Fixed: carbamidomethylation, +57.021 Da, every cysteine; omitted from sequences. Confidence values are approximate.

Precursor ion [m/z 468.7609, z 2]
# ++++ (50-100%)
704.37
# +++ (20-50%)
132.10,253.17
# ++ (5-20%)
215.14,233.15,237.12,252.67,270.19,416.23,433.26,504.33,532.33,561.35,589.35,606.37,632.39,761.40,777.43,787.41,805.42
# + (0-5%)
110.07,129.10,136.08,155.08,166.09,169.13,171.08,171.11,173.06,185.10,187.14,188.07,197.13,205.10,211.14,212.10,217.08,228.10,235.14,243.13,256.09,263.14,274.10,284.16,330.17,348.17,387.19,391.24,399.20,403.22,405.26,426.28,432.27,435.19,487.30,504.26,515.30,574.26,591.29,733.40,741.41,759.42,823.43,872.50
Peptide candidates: {"IRYVGDTL": 0.99}
Modified residues: none | Molecular formula: C42H69N11O13 | Error: -0.4 ppm | Matched intensity: 77% | Cleavages seen: 7 of 7 | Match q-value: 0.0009 | From protein: L-type lectin-like domain-containing protein (ile-2, Q22170) | Residues: 211-218 | Stretches of unproven order: none
Assignments:
y1	132.10
y2	233.15
y7	823.43
b2	270.19
b3	433.26
b4	532.33
b5	589.35
b6	704.37
b7	805.42
b7++	403.22
y2-H2O	215.14
y3-H2O	330.17
y4-H2O	387.19
b2-NH3	253.17
b3-NH3	416.23
b4-NH3	515.30
b7-H2O	787.41
a3	405.26
a4	504.33
a5	561.35
a7	777.43
internal GD	173.06
internal DT	217.08
internal YV-CO	235.14
internal GDT-H2O	256.09
internal YV	263.14
internal GDT	274.10
internal YVGD	435.19
immonium Y	136.08

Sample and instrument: Material from Caenorhabditis elegans was analysed. Experimental condition: strain: syp-4::ha(ie29); gfp::cosa-1(meIs8); genotype: HA-tagged SYP-4, GFP-tagged COSA-1; material: meiotic nuclei from germline; time: young adult (48 hours after L1); medium: peptone-enriched nematode growth medium with E. coli OP50; treatment: bait: anti-HA antibody (SYP-4::HA); extract: anti-HA immunoprecipitation, in-gel digestion. The proteins were cleaved with chymotrypsin.